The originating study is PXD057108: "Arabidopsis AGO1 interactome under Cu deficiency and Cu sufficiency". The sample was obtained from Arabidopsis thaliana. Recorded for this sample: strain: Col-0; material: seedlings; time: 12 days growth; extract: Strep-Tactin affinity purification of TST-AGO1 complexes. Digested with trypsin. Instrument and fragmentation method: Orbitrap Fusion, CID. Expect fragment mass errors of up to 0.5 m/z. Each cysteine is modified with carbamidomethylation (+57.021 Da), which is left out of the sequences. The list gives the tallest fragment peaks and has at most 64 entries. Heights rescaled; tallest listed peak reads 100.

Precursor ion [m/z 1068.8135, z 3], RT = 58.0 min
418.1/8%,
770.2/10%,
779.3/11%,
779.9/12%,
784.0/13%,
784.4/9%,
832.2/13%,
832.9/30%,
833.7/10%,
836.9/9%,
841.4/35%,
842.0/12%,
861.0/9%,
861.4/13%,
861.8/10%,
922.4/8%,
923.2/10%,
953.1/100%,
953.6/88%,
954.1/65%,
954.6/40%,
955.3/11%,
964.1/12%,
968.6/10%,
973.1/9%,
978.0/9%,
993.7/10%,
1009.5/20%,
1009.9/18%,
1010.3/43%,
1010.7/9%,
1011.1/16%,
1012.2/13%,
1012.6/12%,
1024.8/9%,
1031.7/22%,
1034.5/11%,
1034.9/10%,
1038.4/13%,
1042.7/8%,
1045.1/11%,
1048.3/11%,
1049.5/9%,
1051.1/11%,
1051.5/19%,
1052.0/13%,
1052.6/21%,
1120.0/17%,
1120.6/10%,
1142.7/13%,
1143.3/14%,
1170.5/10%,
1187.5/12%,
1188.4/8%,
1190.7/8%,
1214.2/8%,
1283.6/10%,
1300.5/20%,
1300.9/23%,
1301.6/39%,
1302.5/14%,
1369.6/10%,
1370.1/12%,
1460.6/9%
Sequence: MSYSPQTGDGYLPSGPPPPSGYANAMYEGGR
Est. probability: 90%
PTMs: none; Theoretical neutral mass: 3203.3964 Da; Error: +6.9 ppm; Share of listed intensity explained: 22%; Cleavages seen: 8 of 30; Precursor neutral mass: 3203.419 Da; Order not shown by the fragments: M1-D9, G10-Y11, P13-S14, P17-Y22, A23-Y27, E28-R31
Interpreted peaks: y19++ 953.1; y16++ 832.9; b12+ 1300.5; y20++ 1009.9; y22++ 1120.0; y15++ 784.0; b11+ 1187.5; y11-H2O+ or b11-NH3+ 1170.5; y9+ 968.6; y17++ 861.0; y4+ 418.1